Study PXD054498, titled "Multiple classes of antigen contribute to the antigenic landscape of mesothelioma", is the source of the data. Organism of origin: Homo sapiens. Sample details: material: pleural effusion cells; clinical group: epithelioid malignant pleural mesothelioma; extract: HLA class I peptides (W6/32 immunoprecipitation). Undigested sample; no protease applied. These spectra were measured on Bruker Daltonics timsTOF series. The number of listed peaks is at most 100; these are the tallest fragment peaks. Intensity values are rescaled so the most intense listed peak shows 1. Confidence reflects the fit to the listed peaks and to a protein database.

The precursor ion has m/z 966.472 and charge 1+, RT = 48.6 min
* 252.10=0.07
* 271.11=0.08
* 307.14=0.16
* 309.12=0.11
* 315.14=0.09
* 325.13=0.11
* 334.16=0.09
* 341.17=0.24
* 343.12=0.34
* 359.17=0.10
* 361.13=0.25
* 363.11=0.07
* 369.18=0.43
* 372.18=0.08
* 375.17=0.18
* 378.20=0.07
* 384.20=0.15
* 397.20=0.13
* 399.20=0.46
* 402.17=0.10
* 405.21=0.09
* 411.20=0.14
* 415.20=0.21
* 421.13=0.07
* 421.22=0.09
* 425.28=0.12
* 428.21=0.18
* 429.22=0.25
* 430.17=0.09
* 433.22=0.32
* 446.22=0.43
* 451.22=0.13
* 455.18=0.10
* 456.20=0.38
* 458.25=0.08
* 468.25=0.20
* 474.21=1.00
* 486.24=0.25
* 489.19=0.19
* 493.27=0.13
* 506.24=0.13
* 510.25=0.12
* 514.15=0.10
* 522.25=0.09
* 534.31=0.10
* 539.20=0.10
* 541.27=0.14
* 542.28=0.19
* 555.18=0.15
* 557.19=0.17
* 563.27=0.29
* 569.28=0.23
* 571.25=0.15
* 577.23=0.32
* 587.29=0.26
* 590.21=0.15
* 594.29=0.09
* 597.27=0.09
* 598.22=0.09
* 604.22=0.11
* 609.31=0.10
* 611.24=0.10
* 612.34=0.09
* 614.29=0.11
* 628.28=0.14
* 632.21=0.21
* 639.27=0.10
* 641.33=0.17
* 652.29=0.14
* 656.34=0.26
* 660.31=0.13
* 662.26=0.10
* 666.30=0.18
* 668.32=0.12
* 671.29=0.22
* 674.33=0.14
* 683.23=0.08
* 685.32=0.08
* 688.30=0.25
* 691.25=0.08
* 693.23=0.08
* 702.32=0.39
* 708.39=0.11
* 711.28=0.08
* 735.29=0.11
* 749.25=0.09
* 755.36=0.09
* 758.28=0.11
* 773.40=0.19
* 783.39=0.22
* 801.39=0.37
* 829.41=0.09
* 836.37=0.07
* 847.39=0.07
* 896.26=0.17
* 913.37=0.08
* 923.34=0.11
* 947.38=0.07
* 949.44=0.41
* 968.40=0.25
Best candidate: SESGIIDVF (0.99)
Modified residues: none; Backbone bonds with an ion: 5 of 8; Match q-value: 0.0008; From protein: Neutral alpha-glucosidase C (GANC, Q8TET4); Position in protein: 326-334; Organism: Homo sapiens; Measured neutral mass: 965.465 Da
Fragment assignments: 474.21 -> b5+ | 446.22 -> a5+ | 949.44 -> p-NH3+ | 702.32 -> b7+ | 456.20 -> b5-H2O+ | 801.39 -> b8+ | 343.12 -> b4-H2O+ | 587.29 -> b6+ | 361.13 -> b4+ | 569.28 -> b6-H2O+ | 783.39 -> b8-H2O+ | 773.40 -> a8+ | 674.33 -> a7+ | 493.27 -> y4+